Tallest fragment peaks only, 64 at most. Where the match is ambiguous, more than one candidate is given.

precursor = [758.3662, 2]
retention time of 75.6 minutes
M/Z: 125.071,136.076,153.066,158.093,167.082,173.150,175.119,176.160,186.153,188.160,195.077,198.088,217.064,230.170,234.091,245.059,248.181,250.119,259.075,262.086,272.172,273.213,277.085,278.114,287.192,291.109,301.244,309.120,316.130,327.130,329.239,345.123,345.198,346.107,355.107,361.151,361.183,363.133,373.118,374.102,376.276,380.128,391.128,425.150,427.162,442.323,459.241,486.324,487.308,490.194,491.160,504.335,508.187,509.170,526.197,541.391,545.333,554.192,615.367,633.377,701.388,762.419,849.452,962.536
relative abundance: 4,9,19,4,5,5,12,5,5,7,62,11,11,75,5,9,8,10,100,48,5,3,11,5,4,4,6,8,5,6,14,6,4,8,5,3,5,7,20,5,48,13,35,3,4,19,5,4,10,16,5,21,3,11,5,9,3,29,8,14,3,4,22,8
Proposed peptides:
1) [Acetyl]-SM[Oxidation]NYISEEQK[TMT6plex] (0.99)
Monoisotopic mass: 1514.7126 Da; Precursor mass error: +3.5 ppm; Intensity explained: 62%; Cleavages seen: 8 of 9; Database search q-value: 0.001; From protein: Small ribosomal subunit protein uS2 (EHUX00137_LOCUS29396, R1E369); Stretches of unproven order: S1-M2
Peaks accounted for:
ion	m/z
imm(Y)	136.076
tag ion	230.170
int M[Oxidation]N-CO	234.091
int NY-CO	250.119
b2-H2O	259.075
int M[Oxidation]N	262.086
b2	277.085
int NY	278.114
b3-CH4SO	327.130
a3	363.133
b3-H2O	373.118
b3-NH3	374.102
y1	376.276
b3	391.128
int M[Oxidation]NY	425.150
y2-H2O	486.324
y2-NH3	487.308
b4-CH4SO	490.194
y2	504.335
a4	526.197
b4	554.192
y3-H2O	615.367
y3	633.377
y4	762.419
y5	849.452
y6	962.536

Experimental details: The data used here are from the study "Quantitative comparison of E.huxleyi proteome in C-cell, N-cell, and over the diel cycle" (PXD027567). The sample material stems from Emiliania huxleyi. The protease here was trypsin. Measured on Q Exactive HF (HCD).